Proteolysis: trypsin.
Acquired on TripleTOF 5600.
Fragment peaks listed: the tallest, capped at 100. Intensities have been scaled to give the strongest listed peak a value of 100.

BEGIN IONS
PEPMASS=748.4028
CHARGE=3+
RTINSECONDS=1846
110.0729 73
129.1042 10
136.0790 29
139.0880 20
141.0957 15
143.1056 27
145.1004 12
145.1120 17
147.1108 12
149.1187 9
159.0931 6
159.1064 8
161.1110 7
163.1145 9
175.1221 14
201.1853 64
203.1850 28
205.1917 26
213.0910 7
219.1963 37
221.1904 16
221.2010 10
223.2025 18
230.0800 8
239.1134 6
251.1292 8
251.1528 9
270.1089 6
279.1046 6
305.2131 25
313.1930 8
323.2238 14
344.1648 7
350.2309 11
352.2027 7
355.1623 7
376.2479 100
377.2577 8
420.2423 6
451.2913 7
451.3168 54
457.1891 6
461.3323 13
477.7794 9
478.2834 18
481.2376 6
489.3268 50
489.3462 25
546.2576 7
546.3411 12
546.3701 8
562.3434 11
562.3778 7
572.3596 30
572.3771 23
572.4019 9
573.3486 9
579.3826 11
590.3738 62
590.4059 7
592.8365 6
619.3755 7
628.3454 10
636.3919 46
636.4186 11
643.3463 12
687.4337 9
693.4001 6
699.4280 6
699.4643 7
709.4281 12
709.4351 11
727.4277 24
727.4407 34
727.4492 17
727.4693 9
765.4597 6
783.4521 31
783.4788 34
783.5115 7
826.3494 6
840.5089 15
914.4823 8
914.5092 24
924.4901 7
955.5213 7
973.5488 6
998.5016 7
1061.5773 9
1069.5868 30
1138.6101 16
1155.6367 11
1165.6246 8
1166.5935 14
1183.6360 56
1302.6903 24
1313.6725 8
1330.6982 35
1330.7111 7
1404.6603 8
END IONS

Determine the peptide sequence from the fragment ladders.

The precursor at m/z 748.4028 with charge 3+ has a neutral mass of 2242.187 Da.

The y series goes from the C-terminus, and its starting value is water plus a proton (19.018):
y1 451.3168: +432.2990 = K(+304.21)
y2 579.3826: +128.0658 = Q
y3 636.3919: +57.0093 = G
y4 783.4788: +147.0869 = F
y5 914.5092: +131.0304 = M
y6 1061.5773: +147.0681 = F
Remaining mass between the last y ion and MH+: 1181.62 = a gap, not read here

Here is the b series, read from the N-terminus and starting from a proton (1.007):
b1 376.2479: +375.2406 = A with the terminal +304.21
b2 489.3268: +113.0789 = L/I
b3 590.3738: +101.0470 = T
b4 727.4407: +137.0669 = H
b5 840.5089: +113.0682 = L/I

From b 840.5089, y 1061.5773 and the neutral mass: 342.11 = a gap, not read here

Sequence with mass gaps: (+304.21)-ALTHL{342.11}FMFGQK(+304.21). Mass does not tell L from I, so L stands for either.

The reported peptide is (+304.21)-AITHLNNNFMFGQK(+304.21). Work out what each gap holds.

NNN accounts for the 342.11 gap (calc. 342.129).
Whole peptide: calculated 2242.214 Da, measured 2242.187.

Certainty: 0.90
Explained peaks: 376.2479 = b1, 110.0729 = immonium H, 590.3738 = b3, 451.3168 = y1, 489.3268 = b2, 636.3919 = y3, 727.4407 = b4, 783.4788 = y4, 305.2131 = cleaved tag, 914.5092 = y5, 572.3771 = b3-H2O, 840.5089 = b5, 461.3323 = a2, 709.4281 = b4-H2O, 562.3434 = y2-NH3, 579.3826 = y2, 1061.5773 = y6, 477.7794 = b6^2, 1165.6246 = b8-NH3, 562.3778 = a3, 619.3755 = y3-NH3